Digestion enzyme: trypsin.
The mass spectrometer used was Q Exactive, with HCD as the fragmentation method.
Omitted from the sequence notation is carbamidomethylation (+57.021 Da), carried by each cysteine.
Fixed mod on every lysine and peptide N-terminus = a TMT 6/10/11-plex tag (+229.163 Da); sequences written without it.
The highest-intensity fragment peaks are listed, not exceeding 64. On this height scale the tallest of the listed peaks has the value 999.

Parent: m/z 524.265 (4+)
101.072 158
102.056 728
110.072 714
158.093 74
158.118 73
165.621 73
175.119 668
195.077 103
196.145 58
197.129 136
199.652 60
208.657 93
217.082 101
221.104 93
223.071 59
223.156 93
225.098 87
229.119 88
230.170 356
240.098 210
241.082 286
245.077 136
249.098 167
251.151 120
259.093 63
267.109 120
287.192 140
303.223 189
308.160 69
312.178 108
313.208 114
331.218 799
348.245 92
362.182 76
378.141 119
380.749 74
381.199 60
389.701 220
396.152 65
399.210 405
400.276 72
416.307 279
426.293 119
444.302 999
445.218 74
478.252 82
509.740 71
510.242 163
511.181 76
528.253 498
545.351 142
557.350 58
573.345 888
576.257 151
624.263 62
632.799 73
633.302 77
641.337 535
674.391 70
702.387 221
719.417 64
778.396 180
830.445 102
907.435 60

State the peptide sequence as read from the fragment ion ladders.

For the precursor at m/z 524.265 in charge state 4+, the neutral mass is 2093.031 Da.

y-ion series, C-terminus onward, starting at 19.018 (water plus a proton):
y1 175.119: +156.101 = R
y2 312.178: +137.059 = H
y3 399.210: +87.032 = S
y4 528.253: +129.043 = E
y5 641.337: +113.084 = L/I
y6 778.396: +137.059 = H
y7 907.435: +129.039 = E
From: last y ion; to: whole peptide (MH+); difference: 1186.60 = a gap, not read here

The b-ion series, read from the N-terminus, with a start of 1.007 (one proton):
b1 331.218: +330.211 = T with the terminal +229.16
b2 444.302: +113.084 = L/I
b3 573.345: +129.043 = E
b4 702.387: +129.042 = E
b5 830.445: +128.058 = Q

b 830.445 plus y 907.435 differs from the neutral mass plus two protons by 357.17 = a gap, not read here

Result: TLEEQ{357.17}EHLESHR, incomplete where a mass is shown. L is written for L/I.

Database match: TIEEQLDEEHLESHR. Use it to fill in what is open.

LDE accounts for the 357.17 gap (calc. 357.154).
The whole peptide comes to 2093.023 Da, against 2093.031 measured.

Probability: 99%
Identified fragments: 175.119 (y1), 312.178 (y2), 399.210 (y3), 528.253 (y4), 641.337 (y5), 778.396 (y6), 389.701 (y6++), 907.435 (y7), 576.257 (y9++), 632.799 (y10++), 331.218 (b1), 444.302 (b2), 573.345 (b3), 702.387 (b4), 830.445 (b5), 158.093 (y1-NH3), 381.199 (y3-H2O), 510.242 (y4-H2O), 445.218 (y7-H2O++), 509.740 (y8-H2O++), 426.293 (b2-H2O), 303.223 (a1), 416.307 (a2), 545.351 (a3), 674.391 (a4), 217.082 (int. ES), 223.156 (int. HL-CO), 225.098 (int. SH), 229.119 (int. LD), 241.082 (int. EE-H2O), 245.077 (int. DE), 249.098 (int. EH-H2O), 251.151 (int. HL), 259.093 (int. EE), 267.109 (int. EH), 378.141 (int. EEH-H2O), 396.152 (int. EEH), 511.181 (int. DEEH), 101.072 (immonium Q), 102.056 (immonium E), 110.072 (immonium H), 230.170 (whole tag), 633.302 (y10++ 13C)